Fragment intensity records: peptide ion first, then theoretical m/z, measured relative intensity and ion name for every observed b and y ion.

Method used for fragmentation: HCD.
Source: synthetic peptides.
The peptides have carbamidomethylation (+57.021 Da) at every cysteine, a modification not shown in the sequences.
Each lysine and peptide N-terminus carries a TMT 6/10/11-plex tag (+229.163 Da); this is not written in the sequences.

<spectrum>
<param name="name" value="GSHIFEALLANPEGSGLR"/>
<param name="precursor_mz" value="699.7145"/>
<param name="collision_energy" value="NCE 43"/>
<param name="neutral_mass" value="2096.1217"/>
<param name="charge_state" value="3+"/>
<mz_array>175.119 256.145 288.203 312.687 345.224 358.190 374.224 386.221 432.257 450.742 486.261 489.278 511.283 542.803 618.321 624.367 715.373 771.435 829.416 900.453 971.515 1013.537 1126.621 1197.659</mz_array>
<intensity_array>12 32 1 39 3 2 12 25 2 61 43 19 100 1 5 25 19 3 8 16 4 7 2 1</intensity_array>
<annotation>"y1" "b3^2" "y2" "b4^2" "y3" "y7^2" "b2" "b5^2" "y4" "b6^2" "b7^2" "y5" "b3" "b8^2" "y6" "b4" "y7" "b5" "y8" "y9" "b7" "y10" "y11" "y12"</annotation>
</spectrum>

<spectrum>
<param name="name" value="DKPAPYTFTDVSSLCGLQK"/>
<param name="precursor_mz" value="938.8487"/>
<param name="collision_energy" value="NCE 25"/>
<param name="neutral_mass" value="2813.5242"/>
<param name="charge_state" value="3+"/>
<mz_array>345.197 351.731 376.276 417.739 435.776 474.281 484.302 504.334 517.797 561.313 565.834 610.847 616.358 617.418 668.361 674.440 689.892 702.455 718.884 740.416 792.419 797.930 834.471 847.464 870.545 890.980 934.496 947.555 973.001 991.038 1034.587 1057.046 1071.053 1099.564 1121.619 1130.661 1156.106 1220.135 1220.687 1231.709 1235.674 1335.714 1378.777 1436.762 1479.825 1583.830 1594.852 1684.878 1693.920 1780.952 1981.068</mz_array>
<intensity_array>16 5 35 13 9 5 1 44 4 6 12 2 18 13 1 57 26 5 3 24 2 100 86 94 11 59 33 27 7 38 40 10 41 16 65 5 30 18 37 5 11 12 4 11 2 3 4 2 4 2 1</intensity_array>
<annotation>"b1" "b2^2" "y1" "y5^2" "b4^2" "y6^2" "b5^2" "y2" "y7^2" "y8^2" "b6^2" "y9^2" "b7^2" "y3" "y10^2" "y4" "b8^2" "b2" "y11^2" "b9^2" "y12^2" "b10^2" "y5" "b11^2" "b4" "b12^2" "b13^2" "y6" "y15^2" "b14^2" "y7" "y17^2" "b15^2" "b16^2" "y8" "b6" "b17^2" "b18^2" "y9" "b7" "y18^2" "y10" "b8" "y11" "b9" "y12" "b10" "y13" "b11" "b12" "b14"</annotation>
</spectrum>

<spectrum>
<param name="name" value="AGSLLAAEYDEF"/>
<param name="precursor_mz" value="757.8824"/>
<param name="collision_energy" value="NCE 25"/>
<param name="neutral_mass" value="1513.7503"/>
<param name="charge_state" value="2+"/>
<mz_array>166.086 295.129 410.156 558.345 573.219 671.429 742.466 813.503 942.546 1105.609 1220.636</mz_array>
<intensity_array>11 11 6 17 11 44 67 61 100 28 22</intensity_array>
<annotation>"y1" "y2" "y3" "b4" "y4" "b5" "b6" "b7" "b8" "b9" "b10"</annotation>
</spectrum>

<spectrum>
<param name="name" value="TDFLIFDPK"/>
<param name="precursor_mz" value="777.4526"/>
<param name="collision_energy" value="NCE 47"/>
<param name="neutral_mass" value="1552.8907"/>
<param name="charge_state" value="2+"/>
<mz_array>331.218 376.276 446.245 473.328 588.355 593.313 706.397 819.481 1081.577</mz_array>
<intensity_array>11 23 100 78 1 45 24 5 2</intensity_array>
<annotation>"b1" "y1" "b2" "y2" "y3" "b3" "b4" "b5" "b7"</annotation>
</spectrum>

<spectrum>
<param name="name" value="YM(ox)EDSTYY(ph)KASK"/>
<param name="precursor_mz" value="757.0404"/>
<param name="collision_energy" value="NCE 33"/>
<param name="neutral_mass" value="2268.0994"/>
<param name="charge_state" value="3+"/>
<mz_array>376.276 393.234 446.305 463.308 534.345 540.269 567.820 649.352 669.312 699.875 743.391 784.339 800.905 865.426 868.388 871.370 891.603 903.907 938.944 947.423 972.418 1135.482</mz_array>
<intensity_array>17 18 10 19 17 5 14 14 5 9 100 32 14 5 8 3 2 6 8 2 3 2</intensity_array>
<annotation>"y1" "b1" "y4^2" "y2" "y3" "b2" "y5^2" "y6^2" "b3" "y7^2" "y8^2" "b4" "y9^2" "y10^2" "b9^2" "b5" "y4" "b10^2" "y11^2" "b11^2" "b6" "b7"</annotation>
</spectrum>

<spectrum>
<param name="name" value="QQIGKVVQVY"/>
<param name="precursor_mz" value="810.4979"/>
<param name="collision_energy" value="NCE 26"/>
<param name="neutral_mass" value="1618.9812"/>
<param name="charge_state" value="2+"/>
<mz_array>358.229 409.208 486.287 507.329 556.863 599.371 606.397 670.427 719.961 964.603 1013.651 1021.624 1112.719 1134.708 1211.788 1262.767</mz_array>
<intensity_array>9 2 6 6 16 7 31 80 100 1 2 11 3 8 7 9</intensity_array>
<annotation>"b1" "y3" "b2" "b5^2" "b6^2" "b3" "b7^2" "b8^2" "b9^2" "y6" "b5" "y7" "b6" "y8" "b7" "y9"</annotation>
</spectrum>

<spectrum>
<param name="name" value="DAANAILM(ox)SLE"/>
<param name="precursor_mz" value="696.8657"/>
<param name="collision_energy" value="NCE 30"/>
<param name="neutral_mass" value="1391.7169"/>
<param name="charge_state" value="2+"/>
<mz_array>148.060 261.145 416.234 487.271 495.212 601.314 608.296 672.351 785.435 898.520 1045.555 1132.587</mz_array>
<intensity_array>10 4 1 2 8 9 5 40 100 55 15 7</intensity_array>
<annotation>"y1" "y2" "b2" "b3" "y4" "b4" "y5" "b5" "b6" "b7" "b8" "b9"</annotation>
</spectrum>

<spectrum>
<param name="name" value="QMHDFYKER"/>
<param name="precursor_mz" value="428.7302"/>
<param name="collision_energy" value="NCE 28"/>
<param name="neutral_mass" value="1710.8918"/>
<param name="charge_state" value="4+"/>
<mz_array>120.081 175.119 313.668 331.213 358.229 371.181 408.551 412.745 444.715 452.231 470.253 486.279 489.269 513.267 543.793 612.322 677.842</mz_array>
<intensity_array>1 15 18 2 25 34 16 15 6 1 8 50 38 16 100 18 3</intensity_array>
<annotation>"F immonium" "y1" "b3^2" "y3^2" "b1" "b4^2" "y7^3" "y4^2" "b5^2" "y8^3" "b7^3" "y5^2" "b2" "b8^3" "y6^2" "y7^2" "y8^2"</annotation>
</spectrum>

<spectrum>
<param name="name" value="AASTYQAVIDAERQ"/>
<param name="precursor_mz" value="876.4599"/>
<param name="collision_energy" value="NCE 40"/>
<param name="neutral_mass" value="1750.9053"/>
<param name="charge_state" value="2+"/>
<mz_array>147.076 301.207 303.178 372.244 432.220 459.276 503.257 560.324 618.284 723.387 731.368 803.425 830.437 851.446 901.474 922.483 1021.552 1029.532 1134.636 1192.596 1249.663 1293.643 1380.675 1449.742 1451.713</mz_array>
<intensity_array>10 57 28 36 4 28 100 39 8 26 5 2 5 33 10 32 12 4 3 5 7 3 5 2 6</intensity_array>
<annotation>"y1" "b1" "y2" "b2" "y3" "b3" "y4" "b4" "y5" "b5" "y6" "b13^2" "y7" "b6" "y8" "b7" "b8" "y9" "b9" "y10" "b10" "y11" "y12" "b12" "y13"</annotation>
</spectrum>

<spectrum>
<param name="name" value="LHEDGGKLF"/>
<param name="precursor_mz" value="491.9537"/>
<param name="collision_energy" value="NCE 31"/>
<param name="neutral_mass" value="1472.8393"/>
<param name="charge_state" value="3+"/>
<mz_array>166.086 240.660 279.170 305.182 343.254 362.695 391.206 419.716 480.313 566.303 598.345 609.356 636.428 654.887 693.450 724.383 750.471 781.404 838.426 865.498 994.541</mz_array>
<intensity_array>16 47 11 38 42 84 31 44 100 4 64 11 16 11 22 11 62 2 4 44 9</intensity_array>
<annotation>"y1" "b2^2" "y2" "b3^2" "b1" "b4^2" "b5^2" "b6^2" "b2" "y8^2" "b7^2" "b3" "y3" "b8^2" "y4" "b4" "y5" "b5" "b6" "y6" "y7"</annotation>
</spectrum>

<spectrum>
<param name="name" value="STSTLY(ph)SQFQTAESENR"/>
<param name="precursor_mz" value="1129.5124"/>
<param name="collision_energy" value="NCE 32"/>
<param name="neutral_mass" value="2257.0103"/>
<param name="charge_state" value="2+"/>
<mz_array>175.119 289.162 317.202 418.250 505.237 606.330 634.279 705.316 719.414 806.364 934.422 962.443 1049.475 1177.534 1209.549 1296.582 1324.602 1452.661 1539.611 1553.709 1624.746 1652.695 1753.788 1840.775 1941.823 1969.863</mz_array>
<intensity_array>58 100 88 78 96 72 37 48 69 50 32 36 19 21 16 41 20 16 23 4 5 12 23 10 5 5</intensity_array>
<annotation>"y1" "y2" "b1" "b2" "y4" "b4" "y5" "y6" "b5" "y7" "y8" "b6" "b7" "b8" "y10" "y11" "b9" "b10" "y12" "b11" "b12" "y13" "b13" "y15" "y16" "b15"</annotation>
</spectrum>

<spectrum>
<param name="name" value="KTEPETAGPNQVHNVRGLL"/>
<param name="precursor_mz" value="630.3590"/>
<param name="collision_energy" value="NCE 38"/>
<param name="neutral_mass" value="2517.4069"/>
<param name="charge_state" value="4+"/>
<mz_array>132.102 294.218 344.742 404.743 409.263 454.277 457.789 458.309 522.310 557.377 572.834 587.428 608.353 616.672 623.854 636.864 652.365 671.420 685.390 687.709 742.411 758.750 806.441 808.479 817.518 855.975 907.547 1035.606 1043.614 1144.661 1149.649 1215.698 1246.702 1272.720 1303.723</mz_array>
<intensity_array>4 2 4 22 34 3 4 5 25 10 37 3 44 2 3 100 2 34 3 1 20 1 8 56 7 2 13 3 3 2 3 3 1 2 1</intensity_array>
<annotation>"y1" "b1^2" "b2^2" "y7^2" "b3^2" "y8^2" "b4^2" "y4" "b5^2" "y5" "b6^2" "b1" "b7^2" "b13^3" "y11^2" "b8^2" "y12^2" "y6" "b9^2" "b15^3" "b10^2" "b17^3" "b11^2" "y7" "b3" "b12^2" "y8" "y9" "b5" "b6" "y10" "b7" "y11" "b8" "y12"</annotation>
</spectrum>